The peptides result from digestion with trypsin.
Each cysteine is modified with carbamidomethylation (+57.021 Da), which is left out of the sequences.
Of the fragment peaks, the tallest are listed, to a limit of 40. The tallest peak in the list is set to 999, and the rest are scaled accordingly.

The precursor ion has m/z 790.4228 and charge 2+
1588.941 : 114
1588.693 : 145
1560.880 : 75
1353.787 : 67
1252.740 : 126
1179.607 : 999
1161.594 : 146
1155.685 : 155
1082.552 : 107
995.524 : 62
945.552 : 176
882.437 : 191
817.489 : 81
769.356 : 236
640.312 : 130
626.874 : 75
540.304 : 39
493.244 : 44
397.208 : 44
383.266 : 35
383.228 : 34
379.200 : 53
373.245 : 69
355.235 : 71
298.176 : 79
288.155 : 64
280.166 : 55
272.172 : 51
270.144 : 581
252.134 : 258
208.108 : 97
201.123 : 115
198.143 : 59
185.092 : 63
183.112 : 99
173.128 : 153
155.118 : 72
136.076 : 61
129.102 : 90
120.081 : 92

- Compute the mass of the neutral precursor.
  1578.831 Da [(m/z − 1.00728) × 2].

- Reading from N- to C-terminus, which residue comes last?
  Lysine, symbol K.

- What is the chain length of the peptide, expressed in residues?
  Residue count: 14.

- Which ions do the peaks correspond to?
  y10 1179.61
b3-H2O 270.14
y6 769.36
y7 882.44
a2 173.13
y10-H2O 1161.59
y5 640.31
b2 201.12
y9 1082.55
b2-H2O 183.11
immonium F 120.08
y1-H2O 129.10
internal SIP 298.18
b3 288.16
internal PS 185.09
y8 995.52
internal SIP-H2O 280.17
y3 379.20
y4 493.24
internal PSLIE 540.30
b4-H2O 383.23

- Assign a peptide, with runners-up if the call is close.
    ISSIPSLIEFNTMK, probability 99%

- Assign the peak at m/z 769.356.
  The signal at m/z 769.356 corresponds to y6, namely the last 6 residues (EFNTMK), charge 1+.

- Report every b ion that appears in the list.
  b2 and b3.

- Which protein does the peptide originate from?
  Thioredoxin domain-containing protein 17 (c5482_g1_i1, A0A146MGD6), residues 90 to 103.